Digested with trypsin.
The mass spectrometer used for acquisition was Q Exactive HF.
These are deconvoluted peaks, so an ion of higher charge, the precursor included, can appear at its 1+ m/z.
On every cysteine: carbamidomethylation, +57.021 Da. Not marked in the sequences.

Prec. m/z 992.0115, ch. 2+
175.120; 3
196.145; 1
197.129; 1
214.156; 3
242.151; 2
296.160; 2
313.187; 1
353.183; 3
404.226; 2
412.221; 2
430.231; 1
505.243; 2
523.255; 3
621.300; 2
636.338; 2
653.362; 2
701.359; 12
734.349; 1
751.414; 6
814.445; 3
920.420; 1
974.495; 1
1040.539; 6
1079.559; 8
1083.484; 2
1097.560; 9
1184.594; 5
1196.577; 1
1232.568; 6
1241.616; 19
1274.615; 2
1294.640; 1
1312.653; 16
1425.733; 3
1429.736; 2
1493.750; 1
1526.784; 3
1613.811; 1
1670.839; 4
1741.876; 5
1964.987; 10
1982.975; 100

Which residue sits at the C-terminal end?
Arginine, written R.

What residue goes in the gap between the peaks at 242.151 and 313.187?
The interval measures 71.036 and matches alanine (A), residue mass 71.037.

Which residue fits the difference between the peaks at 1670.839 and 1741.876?
The two peaks differ by 71.037; this matches alanine (A), residue mass 71.037.

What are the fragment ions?
y1 +R = 175.120 | y4 +TGA = 404.226 | y7 +PAE = 701.359 | y8 +L = 814.445 | y11 +GPE = 1097.560 | y12 +S = 1184.594 | y13 +G = 1241.616 | y14 +A = 1312.653 | y15 +L = 1425.733 | y16 +T = 1526.784 | y17 +S = 1613.811 | y18 +G = 1670.839 | y19 +A = 1741.876 | b2 +QI = 242.151 | b3 +A = 313.187 | b12 = 1040.539 | y11-H2O = 1079.559 | y14-H2O = 1294.640 | b3-NH3 = 296.160 | b4-NH3 = 353.183 | b7-H2O = 653.362 | a2 = 214.156

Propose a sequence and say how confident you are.
  QIAGSTLAGSGPELPAETGAR (99%)